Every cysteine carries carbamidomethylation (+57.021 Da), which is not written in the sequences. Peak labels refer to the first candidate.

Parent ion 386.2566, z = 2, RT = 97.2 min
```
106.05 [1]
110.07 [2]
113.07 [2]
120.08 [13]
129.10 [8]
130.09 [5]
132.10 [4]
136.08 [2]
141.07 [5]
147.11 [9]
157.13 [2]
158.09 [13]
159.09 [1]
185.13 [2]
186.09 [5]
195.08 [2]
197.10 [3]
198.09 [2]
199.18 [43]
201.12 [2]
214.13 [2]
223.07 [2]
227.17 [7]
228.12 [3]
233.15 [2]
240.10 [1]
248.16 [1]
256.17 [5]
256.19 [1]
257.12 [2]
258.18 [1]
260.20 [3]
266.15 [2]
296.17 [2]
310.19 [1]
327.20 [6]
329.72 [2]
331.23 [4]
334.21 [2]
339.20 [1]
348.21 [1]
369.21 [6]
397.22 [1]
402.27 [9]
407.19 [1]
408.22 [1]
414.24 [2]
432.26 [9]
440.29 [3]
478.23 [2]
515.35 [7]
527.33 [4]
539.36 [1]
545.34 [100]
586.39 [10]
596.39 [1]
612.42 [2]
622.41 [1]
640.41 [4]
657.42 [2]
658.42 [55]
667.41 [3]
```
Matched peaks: y1 +I = 132.10; y2 +T = 233.15; y5 +GRV = 545.34; y6 +L = 658.42; y6++ = 329.72; b2 +LL = 227.17; b4 +GR = 440.29; b5 +V = 539.36; b6 +T = 640.41; y5-H2O = 527.33; b6-H2O = 622.41; a2 = 199.18; a6 = 612.42; internal-VT = 201.12; internal-GR = 214.13; internal-GRVT = 414.24
Suggested sequence: LLGRVTI (confidence 95%)
Precursor mass error: -3.6 ppm; Intensity explained: 58%; Backbone bonds with an ion: 5 of 6; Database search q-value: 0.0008; Neutral mass: 770.499 Da; Cleavage: one end was not made by the enzyme; Residues whose order the peaks leave open: G3-R4

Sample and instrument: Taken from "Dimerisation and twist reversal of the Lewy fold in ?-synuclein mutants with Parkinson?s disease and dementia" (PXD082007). The sample analysed here came from Homo sapiens. Conditions of this sample: material: brain; extract: sarkosyl-insoluble fraction; method: label-free LC-MS/MS, Q Exactive Plus. enzyme=trypsin. Fragmentation was done with HCD.